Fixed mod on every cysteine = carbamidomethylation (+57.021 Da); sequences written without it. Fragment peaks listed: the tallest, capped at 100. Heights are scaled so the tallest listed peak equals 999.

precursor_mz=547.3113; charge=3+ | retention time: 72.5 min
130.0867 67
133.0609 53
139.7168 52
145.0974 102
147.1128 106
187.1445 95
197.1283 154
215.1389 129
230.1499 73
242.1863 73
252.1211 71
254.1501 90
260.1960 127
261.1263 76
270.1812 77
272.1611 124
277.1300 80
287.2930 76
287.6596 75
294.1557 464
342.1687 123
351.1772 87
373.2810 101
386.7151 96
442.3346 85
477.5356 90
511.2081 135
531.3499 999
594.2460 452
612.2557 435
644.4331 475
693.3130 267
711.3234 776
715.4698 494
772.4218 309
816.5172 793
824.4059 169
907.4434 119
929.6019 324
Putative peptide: K(fo)HGCTVLTALGTILK
How sure: 0.75
Could also be: (fo)-KHGCTVLTALGTILK [0.10]
Too few site-determining ions to place the modification firmly.
Protein match: Myoglobin (Mb, P04247)
Species: Mus musculus
Annotation, assuming the first: 130.0867 [y1-17], 147.1128 [y1], 187.1445 [y3(2+)], 197.1283 [int. LT-18], 215.1389 [int. LT], 242.1863 [y2-18], 254.1501 [int. LGT-18], 260.1960 [y2], 272.1611 [int. LGT], 277.1300 [b2-17], 294.1557 [b2], 351.1772 [b3], 373.2810 [y3], 511.2081 [b4], 531.3499 [y5], 594.2460 [b5-18], 612.2557 [b5], 644.4331 [y6], 693.3130 [b6-18], 711.3234 [b6], 715.4698 [y7], 816.5172 [y8], 824.4059 [b7], 907.4434 [b8-18], 929.6019 [y9]

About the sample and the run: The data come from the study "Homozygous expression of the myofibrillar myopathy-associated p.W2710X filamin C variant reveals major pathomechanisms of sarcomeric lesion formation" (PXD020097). Biological source: Mus musculus. Sample conditions: material: soleus muscle fiber sarcoplasm, laser-microdissected; extract: tryptic digest. The protein sample was treated with trypsin for digestion. Acquired on Q Exactive.